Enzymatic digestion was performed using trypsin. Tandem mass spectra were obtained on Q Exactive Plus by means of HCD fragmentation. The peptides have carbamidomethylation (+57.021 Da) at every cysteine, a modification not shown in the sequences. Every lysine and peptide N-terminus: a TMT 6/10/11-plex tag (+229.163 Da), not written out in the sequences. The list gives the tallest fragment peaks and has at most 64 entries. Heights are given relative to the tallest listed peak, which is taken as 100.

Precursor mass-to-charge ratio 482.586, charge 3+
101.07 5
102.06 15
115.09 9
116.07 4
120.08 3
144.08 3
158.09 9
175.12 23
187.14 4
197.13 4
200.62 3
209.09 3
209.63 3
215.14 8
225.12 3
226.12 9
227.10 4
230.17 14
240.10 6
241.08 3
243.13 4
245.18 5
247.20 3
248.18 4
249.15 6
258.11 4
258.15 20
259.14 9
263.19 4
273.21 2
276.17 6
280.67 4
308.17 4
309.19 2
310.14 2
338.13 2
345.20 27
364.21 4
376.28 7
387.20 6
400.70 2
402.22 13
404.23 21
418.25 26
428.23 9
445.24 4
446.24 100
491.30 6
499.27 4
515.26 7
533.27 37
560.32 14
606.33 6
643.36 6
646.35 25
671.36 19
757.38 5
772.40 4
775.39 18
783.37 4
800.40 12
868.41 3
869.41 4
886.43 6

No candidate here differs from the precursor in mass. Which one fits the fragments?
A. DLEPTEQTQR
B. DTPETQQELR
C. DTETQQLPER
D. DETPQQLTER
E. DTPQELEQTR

DTPQELEQTR, option E.

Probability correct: 99%
Labelled peaks: {"imm Q": 101.07, "imm E": 102.06, "y1-NH3+": 158.09, "y1+": 175.12, "int. EL-CO": 215.14, "int. EL-H2O": 225.12, "int. PQ": 226.12, "tag ion": 230.17, "int. QE-H2O": 240.10, "int. EL": 243.13, "int. QE": 258.11, "y2-H2O+": 258.15, "y2-NH3+": 259.14, "y2+": 276.17, "b1+": 345.20, "y3-NH3+": 387.20, "y3+": 404.23, "a2+": 418.25, "b2-H2O+": 428.23, "b2+": 446.24, "y4-H2O+": 515.26, "y4+": 533.27, "a4+": 643.36, "y5+": 646.35, "b4+": 671.36, "y6-H2O+": 757.38, "a5+": 772.40, "y6+": 775.39, "b5-NH3+": 783.37, "b5+": 800.40, "y7-NH3+": 886.43}